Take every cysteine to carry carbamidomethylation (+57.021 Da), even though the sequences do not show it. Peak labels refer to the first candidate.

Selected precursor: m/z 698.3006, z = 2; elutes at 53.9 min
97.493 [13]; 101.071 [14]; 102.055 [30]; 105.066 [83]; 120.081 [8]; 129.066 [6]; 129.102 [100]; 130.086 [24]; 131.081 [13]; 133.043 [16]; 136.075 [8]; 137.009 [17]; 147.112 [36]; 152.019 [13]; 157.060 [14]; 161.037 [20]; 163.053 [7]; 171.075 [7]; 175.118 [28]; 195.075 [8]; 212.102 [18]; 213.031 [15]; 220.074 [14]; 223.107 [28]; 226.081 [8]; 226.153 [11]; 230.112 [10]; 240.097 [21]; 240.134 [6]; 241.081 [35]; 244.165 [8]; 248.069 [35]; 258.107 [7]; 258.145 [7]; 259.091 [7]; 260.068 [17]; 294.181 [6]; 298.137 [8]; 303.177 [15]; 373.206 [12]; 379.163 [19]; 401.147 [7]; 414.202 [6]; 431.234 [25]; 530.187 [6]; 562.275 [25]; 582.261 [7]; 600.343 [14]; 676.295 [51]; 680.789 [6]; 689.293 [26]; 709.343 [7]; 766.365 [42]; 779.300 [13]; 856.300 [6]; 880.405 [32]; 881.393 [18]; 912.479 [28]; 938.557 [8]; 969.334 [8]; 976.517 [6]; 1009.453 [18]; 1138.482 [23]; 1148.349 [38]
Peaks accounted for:
m/z 175.118: y1
m/z 303.177: y2
m/z 431.234: y3
m/z 562.275: y4
m/z 709.343: y5
m/z 766.365: y6
m/z 880.405: y7
m/z 1009.453: y8
m/z 1138.482: y9
m/z 258.107: b2
m/z 240.097: b2-H2O
m/z 241.081: b2-NH3
m/z 101.071: a1
m/z 230.112: a2
m/z 689.293: precursor-H2O²⁺
m/z 102.055: immonium E
m/z 120.081: immonium F
Likeliest peptide: QEEENGFMQQR (0.99)
Modifications: none
Formula: C56H86N18O22S
Theoretical neutral mass: 1394.5885 Da
Share of listed intensity explained: 31%
Bonds covered: 9 of 10
Measured neutral mass: 1394.587 Da
Order not shown by the fragments: Q1-E2

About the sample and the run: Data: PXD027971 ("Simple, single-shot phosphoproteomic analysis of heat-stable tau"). Species in the dataset: Macaca mulatta and Rattus norvegicus. Recorded for this sample: material: dorsolateral prefrontal cortex; time: 15.5 years of age; age group: young; extract: heat-stable fraction, total lysate (unenriched). The proteins were cleaved with trypsin. The spectra were recorded on Q Exactive.